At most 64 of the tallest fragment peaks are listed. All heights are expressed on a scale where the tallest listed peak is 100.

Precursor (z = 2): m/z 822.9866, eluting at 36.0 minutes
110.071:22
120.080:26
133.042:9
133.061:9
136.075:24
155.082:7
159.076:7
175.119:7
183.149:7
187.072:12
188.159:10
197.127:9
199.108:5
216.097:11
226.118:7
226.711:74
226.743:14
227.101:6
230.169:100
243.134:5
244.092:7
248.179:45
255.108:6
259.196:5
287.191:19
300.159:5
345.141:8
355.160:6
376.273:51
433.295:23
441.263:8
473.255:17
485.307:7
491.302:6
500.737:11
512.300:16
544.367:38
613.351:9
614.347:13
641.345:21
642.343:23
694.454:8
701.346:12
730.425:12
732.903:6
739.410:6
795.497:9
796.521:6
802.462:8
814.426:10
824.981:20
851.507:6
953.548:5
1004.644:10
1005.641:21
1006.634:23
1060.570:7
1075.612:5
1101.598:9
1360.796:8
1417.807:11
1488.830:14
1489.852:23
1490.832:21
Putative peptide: (tmt)-GPGAEPLTFLGK(tmt) (0.99)
Elemental formula: C71[13C]8H127N15[15N]2O20; Calculated monoisotopic mass: 1643.9652 Da; Share of listed intensity explained: 30%; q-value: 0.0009; Order not shown by the fragments: P2-G3, P6-L10
Matched peaks:
120.080,immonium F
230.169,cleaved tag
259.196,a1
287.191,b1
376.273,y1
433.295,y2
441.263,b3
512.300,b4
613.351,a5
641.345,b5
1004.644,y7

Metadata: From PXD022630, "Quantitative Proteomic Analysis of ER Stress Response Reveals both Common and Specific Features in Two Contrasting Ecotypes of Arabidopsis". organism=Arabidopsis thaliana. The sample: material: whole seedlings. Proteins were proteolysed with trypsin. How were the spectra acquired? On Q Exactive, using HCD.